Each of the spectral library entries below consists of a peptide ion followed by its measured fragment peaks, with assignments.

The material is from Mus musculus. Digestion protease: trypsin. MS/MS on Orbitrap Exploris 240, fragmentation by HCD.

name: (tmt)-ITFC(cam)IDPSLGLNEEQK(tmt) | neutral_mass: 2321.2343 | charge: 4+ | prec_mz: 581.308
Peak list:
116.015:15 | 120.079:49 "immonium F" |
133.041:62 "immonium C(cam)" | 143.116:8 "LG-CO internal" |
157.095:11 "PS-CO internal" | 167.079:19 "PS-H2O internal" |
171.110:6 "LG internal" | 173.126:6 "SL-CO internal" |
185.089:31 "PS internal" | 201.120:5 "SL internal" |
213.084:7 "DP internal" | 226.079:6 "NE-H2O internal" |
229.115:9 "ID internal" | 230.166:37 "cleaved tag" |
243.662:6 | 244.089:9 "NE internal" |
244.153:6 "y2-NH3^2" | 246.123:10 |
258.141:7 "SLG internal" | 280.161:10 "PSL-H2O internal" |
282.104:18 "DPS-H2O internal" | 287.179:6 |
298.172:6 "PSL internal" | 299.669:6 |
300.114:8 "DPS internal" | 315.254:11 "a1" |
330.695:6 | 337.182:6 |
343.248:29 "b1" | 355.192:18 "PSLG internal" |
376.270:72 "y1" | 389.143:6 "C(cam)ID internal" |
426.285:16 "b2-H2O" | 440.280:13 |
444.295:77 "b2" | 468.275:6 "PSLGL internal" |
470.217:8 | 487.300:33 "y2-NH3" |
504.327:83 "y2" | 547.336:6 |
563.367:23 "a3" | 565.288:6 |
573.350:13 "b3-H2O" | 583.297:5 |
591.361:99 "b3" | 598.332:6 |
608.387:19 | 615.357:14 "y3-H2O" |
633.367:49 "y3" | 660.381:54 |
711.353:6 | 723.394:36 "a4" |
744.396:10 "y4-H2O" | 751.388:100 "b4" |
762.406:21 "y4" | 836.477:6 "a5" |
859.422:9 "y5-NH3" | 864.470:14 "b5" |
876.448:32 "y5" | 979.495:57 "b6" |
989.530:7 "y6" | 1046.550:25 "y7" |
1145.563:7 "b8-H2O" | 1246.659:5 "y9"
$$$$
Confidence: confident, 99%

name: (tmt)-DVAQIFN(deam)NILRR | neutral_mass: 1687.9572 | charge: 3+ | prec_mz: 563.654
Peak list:
112.085:13 "immonium R-NH3" | 120.079:40 "immonium F" |
175.116:44 "y1" | 200.100:5 "AQ internal" |
200.136:6 "NI-CO internal" | 228.102:5 |
228.131:4 "NI internal" | 230.166:6 "cleaved tag" |
258.151:4 | 273.208:4 |
279.193:4 "y4^2" | 284.185:5 |
314.189:6 "y2-NH3" | 327.700:5 "y5-NH3^2" |
336.214:42 "y5^2" | 345.192:21 "b1" |
377.140:5 "FN(deam)N internal" | 393.726:4 "y6^2" |
416.265:9 "a2" | 427.271:13 "y3-NH3" |
444.259:34 "b2" | 444.297:4 "y3" |
467.260:6 "y7^2" | 487.301:6 "a3" |
490.221:4 "IFN(deam)N internal" | 497.312:5 "NILR internal" |
515.294:67 "b3" | 515.322:7 |
532.320:17 | 540.352:5 "y4-NH3" |
579.317:4 "y9-NH3^2" | 611.390:5 |
612.337:4 | 615.357:14 "a4" |
623.347:6 "y10^2" | 630.347:7 |
642.350:4 | 643.351:100 "b4" |
654.393:19 "y5-NH3" | 671.419:12 "y5" |
672.879:16 "y11^2" | 726.413:4 |
728.438:6 "a5" | 730.391:4 |
739.406:3 "b5-NH3" | 744.423:3 |
752.393:3 | 756.432:18 "b5" |
759.399:6 | 765.910:5 |
766.409:14 | 766.918:15 |
769.418:21 "y6-NH3" | 777.411:8 |
786.444:5 "y6" | 873.479:9 |
890.495:3 | 891.492:5 |
916.484:25 "y7-NH3" | 933.509:7 "y7" |
1018.523:15 "b7" | 1029.567:10 "y8-NH3" |
1046.591:3 "y8" | 1228.663:4 "y10-NH3"
$$$$
Confidence: confident, 99%

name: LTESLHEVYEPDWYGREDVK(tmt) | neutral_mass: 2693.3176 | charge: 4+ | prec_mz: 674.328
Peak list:
110.070:79 "immonium H" | 120.079:21 |
136.074:43 "immonium Y" | 142.120:21 |
159.089:20 "immonium W" | 169.131:6 |
175.116:6 | 187.141:16 "a2" |
213.084:9 "PD internal" | 215.135:6 "b2" |
228.102:24 | 230.166:33 "cleaved tag" |
248.177:37 | 267.104:14 "HE internal" |
348.161:6 | 376.270:34 "y1" |
395.188:7 | 399.161:7 "PDW internal" |
452.764:7 | 454.266:6 |
466.764:7 "y6^2" | 467.217:11 "ESLH internal" |
475.337:38 "y2" | 479.255:7 "LHEV internal" |
540.269:8 | 548.295:26 "y7^2" |
552.326:6 | 568.263:10 |
578.251:7 | 596.257:9 |
641.332:100 "y8^2" | 641.375:9 |
658.272:7 | 667.327:6 |
672.338:7 | 681.346:6 "b6" |
695.325:8 | 697.303:12 |
698.843:32 "y9^2" | 719.401:7 "y4" |
732.377:6 | 738.856:8 "y10-NH3^2" |
747.370:62 "y10^2" | 796.368:7 |
802.885:7 "y11-H2O^2" | 807.331:9 |
810.384:15 "b7" | 811.892:14 "y11^2" |
875.411:6 | 893.420:15 "y12^2" |
893.919:20 "y12^2+i" | 909.453:15 "b8" |
915.495:16 "y6-NH3" | 943.457:16 |
998.969:6 "y14-NH3^2" | 1007.478:16 "y14^2" |
1007.979:22 "y14^2+i" | 1019.402:8 |
1078.562:6 "y7-NH3" | 1319.595:6 |
1336.617:10 | 1339.614:6 |
2505.490:6 | 2711.632:6
$$$$
Confidence: confident, 99%